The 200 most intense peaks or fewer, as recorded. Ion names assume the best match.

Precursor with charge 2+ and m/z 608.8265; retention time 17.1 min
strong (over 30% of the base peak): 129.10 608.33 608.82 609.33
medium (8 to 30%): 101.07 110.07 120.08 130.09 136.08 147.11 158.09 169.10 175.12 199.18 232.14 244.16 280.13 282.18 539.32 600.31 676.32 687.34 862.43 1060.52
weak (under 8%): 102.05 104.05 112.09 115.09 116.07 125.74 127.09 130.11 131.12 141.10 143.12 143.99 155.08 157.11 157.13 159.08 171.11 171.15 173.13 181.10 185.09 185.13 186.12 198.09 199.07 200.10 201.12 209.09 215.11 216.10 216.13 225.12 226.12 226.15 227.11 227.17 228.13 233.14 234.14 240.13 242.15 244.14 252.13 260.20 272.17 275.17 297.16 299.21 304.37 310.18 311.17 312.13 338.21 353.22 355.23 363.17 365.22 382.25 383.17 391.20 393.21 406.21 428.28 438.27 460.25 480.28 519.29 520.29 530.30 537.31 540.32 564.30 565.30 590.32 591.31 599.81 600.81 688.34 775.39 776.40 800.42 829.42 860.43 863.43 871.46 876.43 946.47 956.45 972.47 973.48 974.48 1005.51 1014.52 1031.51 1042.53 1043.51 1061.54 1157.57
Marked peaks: 102.05 -> immonium E; 112.09 -> immonium R-NH3; 157.11 -> y1-H2O; 158.09 -> y1-NH3; 175.12 -> y1; 215.11 -> y2-NH3; 227.11 -> b2-NH3; 232.14 -> y2; 233.14 -> y2 13C; 244.14 -> b2; 530.30 -> y5; 599.81 -> precursor-H2O(2+); 600.31 -> precursor-NH3(2+); 600.81 -> precursor-NH3(2+) 13C; 608.82 -> precursor(2+); 687.34 -> b6; 688.34 -> b6 13C; 800.42 -> b7; 860.43 -> y8; 871.46 -> b8; 1042.53 -> b10; 1043.51 -> y10-NH3; 1060.52 -> y10; 1061.54 -> y10 13C
Sequence: RSLNSEIANGR (prob. 90%)
PTMs: none
Elemental formula: C48H85N19O18
Cleavages seen: 8 of 10
Precursor neutral mass: 1215.638 Da

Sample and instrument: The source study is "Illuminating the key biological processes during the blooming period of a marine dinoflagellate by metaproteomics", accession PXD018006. Organism: Prorocentrum donghaiense. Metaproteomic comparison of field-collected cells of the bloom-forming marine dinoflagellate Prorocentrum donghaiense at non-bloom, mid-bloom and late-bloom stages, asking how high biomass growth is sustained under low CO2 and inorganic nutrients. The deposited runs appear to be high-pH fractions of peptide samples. Sample conditions: material: cells (field phytoplankton); setting: coastal sea, dinoflagellate bloom area; extract: tryptic peptides, high-pH reversed-phase fraction. Proteins were subjected to digestion with trypsin. MS2 spectra: HCD, acquired on Q Exactive HF.